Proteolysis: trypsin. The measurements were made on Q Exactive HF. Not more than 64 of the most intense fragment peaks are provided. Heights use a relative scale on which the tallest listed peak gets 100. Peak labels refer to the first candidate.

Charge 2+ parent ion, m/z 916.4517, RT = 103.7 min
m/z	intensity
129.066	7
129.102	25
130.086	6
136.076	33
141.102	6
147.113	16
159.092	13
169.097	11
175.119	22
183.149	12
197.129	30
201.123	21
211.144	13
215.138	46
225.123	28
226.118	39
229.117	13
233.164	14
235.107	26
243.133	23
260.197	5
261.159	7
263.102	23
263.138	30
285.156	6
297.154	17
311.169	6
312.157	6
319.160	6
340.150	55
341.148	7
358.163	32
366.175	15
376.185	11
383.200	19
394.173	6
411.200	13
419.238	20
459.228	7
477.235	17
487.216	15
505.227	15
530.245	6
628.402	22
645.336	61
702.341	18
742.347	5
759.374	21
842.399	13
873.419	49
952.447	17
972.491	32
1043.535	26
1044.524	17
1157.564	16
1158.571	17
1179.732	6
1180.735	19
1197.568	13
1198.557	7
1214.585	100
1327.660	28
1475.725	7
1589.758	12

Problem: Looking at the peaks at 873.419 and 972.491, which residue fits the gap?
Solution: The interval measures 99.072 and matches valine (V), residue mass 99.068.

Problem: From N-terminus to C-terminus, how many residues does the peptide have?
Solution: Its length is 16 residues.

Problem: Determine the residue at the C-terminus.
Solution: That is phenylalanine (F).

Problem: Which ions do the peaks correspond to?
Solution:
| m/z | ion |
|---|---|
| 263.138 | y2+ |
| 419.238 | y3+ |
| 645.336 | y5+ |
| 759.374 | y6+ |
| 873.419 | y7+ |
| 972.491 | y8+ |
| 1043.535 | y9+ |
| 1157.564 | y10+ |
| 1214.585 | y11+ |
| 1327.660 | y12+ |
| 1589.758 | y14+ |
| 243.133 | b2+ |
| 358.163 | b3+ |
| 505.227 | b4+ |
| 742.347 | y6-NH3+ |
| 1197.568 | y11-NH3+ |
| 225.123 | b2-H2O+ |
| 340.150 | b3-H2O+ |
| 487.216 | b4-H2O+ |
| 842.399 | b8-H2O+ |
| 215.138 | a2+ |
| 477.235 | a4+ |
| 201.123 | internal ID-CO |
| 229.117 | internal ID |
| 233.164 | internal FL-CO |
| 235.107 | internal DF-CO |
| 261.159 | internal FL |
| 263.102 | internal DF |
| 285.156 | internal LGN |
| 376.185 | internal IDF |
| 383.200 | internal PER |
| 1158.571 | y10+ isotope |

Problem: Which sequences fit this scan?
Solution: EIDFLGNAVNNPERPF (firm, 99%)

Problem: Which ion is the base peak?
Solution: mz=1214.585; ion=y11+; description=the last 11 residues (GNAVNNPERPF), charge 1+

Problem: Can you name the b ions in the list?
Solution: b2, b3 and b4.

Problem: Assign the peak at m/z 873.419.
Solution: You are looking at y7+ at m/z 873.419, which corresponds to the last 7 residues (NNPERPF), charge 1+.

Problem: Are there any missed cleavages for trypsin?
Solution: Zero missed sites.